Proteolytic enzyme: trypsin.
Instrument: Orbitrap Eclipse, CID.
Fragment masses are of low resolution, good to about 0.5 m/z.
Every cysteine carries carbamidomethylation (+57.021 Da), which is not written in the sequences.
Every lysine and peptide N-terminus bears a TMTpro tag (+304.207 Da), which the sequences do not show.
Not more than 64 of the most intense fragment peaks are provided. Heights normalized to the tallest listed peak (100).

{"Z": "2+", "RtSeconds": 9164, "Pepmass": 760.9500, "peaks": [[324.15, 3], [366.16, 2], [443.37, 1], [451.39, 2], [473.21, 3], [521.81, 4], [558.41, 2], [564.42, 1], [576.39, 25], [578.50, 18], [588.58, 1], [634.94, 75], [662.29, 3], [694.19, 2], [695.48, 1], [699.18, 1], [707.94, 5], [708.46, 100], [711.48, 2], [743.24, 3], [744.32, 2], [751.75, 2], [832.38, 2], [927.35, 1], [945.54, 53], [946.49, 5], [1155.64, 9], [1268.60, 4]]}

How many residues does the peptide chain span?
Number of residues: 11.

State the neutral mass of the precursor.
The m/z less the proton mass (1.00728), all multiplied by 2, is 1519.885 Da.

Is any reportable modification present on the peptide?
No modifications to list.

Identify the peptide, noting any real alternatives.
LVAEDIPLLFS (prob. 0.99)

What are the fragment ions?
366.16 y3, 558.41 y5-H2O, 576.39 y5, 832.38 b5, 945.54 b6, 946.49 b6 13C, 1155.64 b8, 1268.60 b9